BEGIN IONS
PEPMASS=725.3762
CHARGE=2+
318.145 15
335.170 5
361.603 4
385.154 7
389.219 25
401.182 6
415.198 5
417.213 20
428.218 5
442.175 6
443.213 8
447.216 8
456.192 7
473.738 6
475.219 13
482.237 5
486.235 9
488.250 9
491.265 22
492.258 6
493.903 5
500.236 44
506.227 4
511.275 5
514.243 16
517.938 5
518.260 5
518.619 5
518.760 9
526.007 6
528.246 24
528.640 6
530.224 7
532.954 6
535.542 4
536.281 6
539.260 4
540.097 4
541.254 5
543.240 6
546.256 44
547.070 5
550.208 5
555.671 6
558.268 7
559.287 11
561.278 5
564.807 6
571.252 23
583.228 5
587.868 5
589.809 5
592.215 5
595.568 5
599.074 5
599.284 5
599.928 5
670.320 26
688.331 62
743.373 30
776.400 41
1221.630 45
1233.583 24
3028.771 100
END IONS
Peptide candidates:
* DLGKPYGVEAAMAK [90%]
PTMs: none
Calculated monoisotopic mass: 1448.7334 Da
Precursor error: +3.1 ppm
Matched intensity: 14%
Cleavages seen: 4 of 13
Protein match: Butyryl-CoA dehydrogenase (bcd2, Q18AQ1)
Position in protein: 306-319
Organism: Clostridioides difficile
Neutral mass: 1448.738 Da
Fragment ions:
491.27,y5
518.76,y10++
776.40,y8
1221.63,y12

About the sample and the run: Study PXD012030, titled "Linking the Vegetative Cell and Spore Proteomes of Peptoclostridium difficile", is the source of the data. Sample organism: Clostridioides difficile 630. Conditions of this sample: strain: 630; method: 15N metabolic labelling; ZIC-HILIC fractionation; nanoLC FT-ICR MS/MS. Protein digestion was performed with trypsin.